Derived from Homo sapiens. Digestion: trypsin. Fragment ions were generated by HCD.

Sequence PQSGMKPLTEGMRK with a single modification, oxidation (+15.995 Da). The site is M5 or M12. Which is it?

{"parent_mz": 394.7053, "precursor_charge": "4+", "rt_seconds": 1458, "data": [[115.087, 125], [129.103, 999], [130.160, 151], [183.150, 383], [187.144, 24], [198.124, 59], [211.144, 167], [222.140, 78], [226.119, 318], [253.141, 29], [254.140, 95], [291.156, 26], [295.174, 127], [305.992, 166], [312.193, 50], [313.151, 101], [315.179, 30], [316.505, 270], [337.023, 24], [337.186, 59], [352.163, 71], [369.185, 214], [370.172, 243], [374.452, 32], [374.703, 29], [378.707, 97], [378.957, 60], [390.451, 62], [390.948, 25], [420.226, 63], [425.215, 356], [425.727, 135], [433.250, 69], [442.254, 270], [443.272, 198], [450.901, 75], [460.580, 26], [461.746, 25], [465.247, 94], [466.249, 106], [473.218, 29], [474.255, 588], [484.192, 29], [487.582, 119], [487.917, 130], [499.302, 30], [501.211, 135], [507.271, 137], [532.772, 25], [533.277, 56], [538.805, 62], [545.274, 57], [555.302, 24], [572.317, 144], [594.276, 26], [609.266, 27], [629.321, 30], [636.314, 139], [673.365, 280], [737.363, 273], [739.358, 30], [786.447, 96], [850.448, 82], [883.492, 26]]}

ion(s): y8+++ at 316.505, y6++ at 369.185 and y6 at 737.363 | fits: M12 | does not fit: M5. M12 is the modified position, so the peptide reads PQSGMKPLTEGM[+15.9949]RK.

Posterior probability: 0.99
What each peak is: y1-H2O = 129.103; a2 = 198.124; y4-CH4SO++ = 222.140; b2 = 226.119; y4++ = 254.140; int(PLT) = 312.193; b3 = 313.151; y8+++ = 316.505; y6-CH4SO++ = 337.186; b4-H2O = 352.163; y6++ = 369.185; b4 = 370.172; parent-CH4SO++++ = 378.707; parent-CH4SO++++ M+1 = 378.957; parent-NH3++++ = 390.451; b8++ = 420.226; y7++ = 425.727; y8-CH4SO++ = 442.254; y4-CH4SO = 443.272; y12+++ = 450.901; b9-H2O++ = 461.746; y8-H2O++ = 465.247; a5 = 473.218; y8++ = 474.255; b5-NH3 = 484.192; b5 = 501.211; y4 = 507.271; y5-CH4SO = 572.317; y5 = 636.314; y6-CH4SO = 673.365; y6 = 737.363; y7-CH4SO = 786.447; y7 = 850.448